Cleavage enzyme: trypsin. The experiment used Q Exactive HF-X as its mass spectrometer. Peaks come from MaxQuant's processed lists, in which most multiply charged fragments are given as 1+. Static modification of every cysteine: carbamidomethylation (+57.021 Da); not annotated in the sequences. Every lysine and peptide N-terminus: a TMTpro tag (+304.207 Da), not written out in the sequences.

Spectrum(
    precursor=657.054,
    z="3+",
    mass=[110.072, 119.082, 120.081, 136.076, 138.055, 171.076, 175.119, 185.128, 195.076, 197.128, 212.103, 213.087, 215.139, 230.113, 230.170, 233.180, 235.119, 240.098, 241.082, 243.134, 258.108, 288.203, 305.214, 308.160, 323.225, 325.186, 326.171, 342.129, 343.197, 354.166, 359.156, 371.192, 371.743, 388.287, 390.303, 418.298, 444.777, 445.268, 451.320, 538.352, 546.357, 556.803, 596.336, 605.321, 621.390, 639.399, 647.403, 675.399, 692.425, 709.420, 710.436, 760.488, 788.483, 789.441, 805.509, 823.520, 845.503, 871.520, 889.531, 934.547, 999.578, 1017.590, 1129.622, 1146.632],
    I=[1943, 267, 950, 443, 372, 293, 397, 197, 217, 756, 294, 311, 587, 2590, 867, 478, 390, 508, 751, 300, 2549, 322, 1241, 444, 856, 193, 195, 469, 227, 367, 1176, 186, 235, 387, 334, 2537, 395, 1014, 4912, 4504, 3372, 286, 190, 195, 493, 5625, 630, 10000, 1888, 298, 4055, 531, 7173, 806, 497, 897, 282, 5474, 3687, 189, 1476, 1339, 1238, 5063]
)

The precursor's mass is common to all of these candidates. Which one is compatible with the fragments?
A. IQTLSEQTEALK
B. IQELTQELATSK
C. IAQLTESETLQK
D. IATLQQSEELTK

IQELTQELATSK, listed as B. Tally of matched b and y ions: 5 for A, 12 for B, 2 for C and 2 for D.

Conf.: near certain, 99%
Peak identities: 185.13 [int(LA)], 197.13 [int(LT-H2O)], 212.10 [int(TQ-H2O)], 215.14 [int(LT)], 230.11 [int(TQ)], 240.10 [int(QE-H2O)], 243.13 [int(EL)], 258.11 [int(QE)], 305.21 [intact tag], 325.19 [int(LTQ-H2O)], 343.20 [int(LTQ)], 359.16 [int(TQE)], 371.19 [int(QEL)], 390.30 [a1], 418.30 [b1], 451.32 [y1], 538.35 [y2], 546.36 [b2], 621.39 [y3-H2O], 639.40 [y3], 647.40 [a3], 675.40 [b3], 692.43 [y4-H2O], 710.44 [y4], 760.49 [a4], 788.48 [b4], 805.51 [y5-H2O], 823.52 [y5], 871.52 [b5-H2O], 889.53 [b5], 934.55 [y6-H2O], 999.58 [b6-H2O], 1017.59 [b6], 1146.63 [b7]